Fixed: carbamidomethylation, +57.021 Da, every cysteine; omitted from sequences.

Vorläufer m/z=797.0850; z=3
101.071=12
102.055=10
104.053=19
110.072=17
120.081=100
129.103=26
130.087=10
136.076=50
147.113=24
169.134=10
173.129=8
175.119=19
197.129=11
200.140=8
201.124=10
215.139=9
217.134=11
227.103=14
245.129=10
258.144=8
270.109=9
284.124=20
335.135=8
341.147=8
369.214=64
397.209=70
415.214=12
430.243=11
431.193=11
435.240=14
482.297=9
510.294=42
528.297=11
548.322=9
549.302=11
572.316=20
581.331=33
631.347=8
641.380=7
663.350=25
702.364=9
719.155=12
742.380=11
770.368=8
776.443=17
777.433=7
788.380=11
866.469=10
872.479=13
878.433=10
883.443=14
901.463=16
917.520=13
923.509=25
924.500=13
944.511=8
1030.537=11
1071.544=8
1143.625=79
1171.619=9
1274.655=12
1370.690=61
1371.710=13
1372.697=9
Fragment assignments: 147.11 y1 +K, 415.21 y3 +HM, 528.30 y4 +L, 641.38 y5 +L, 917.52 y7 +YL, 1143.63 y9 +PE, 572.32 y9++, 1274.66 y10 +M, 788.38 b7, 901.46 b8 +L, 129.10 y1-H2O, 130.09 y1-NH3, 284.12 b3-H2O, 770.37 b7-H2O, 549.30 b10-H2O++, 102.06 a1, 101.07 imm. Q, 104.05 imm. M, 110.07 imm. H, 136.08 imm. Y
Shortlist:
  EATKQETLLTMPEYLLLHMK: 90%
PTMs: none; Chemical formula: C107H177N25O32S2; Matched intensity: 33%; Bond coverage: 9 of 19; From protein: Ubiquitin carboxyl-terminal hydrolase, putative (Tb11.01.4060, Q382V7); Observed mass: 2388.233 Da

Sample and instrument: The sample comes from Trypanosoma brucei. The sample: material: cells; time: bloodstream form. Digestion protease: trypsin. MS/MS acquired on Q Exactive. Peaks come from MaxQuant's processed lists, in which most multiply charged fragments are given as 1+.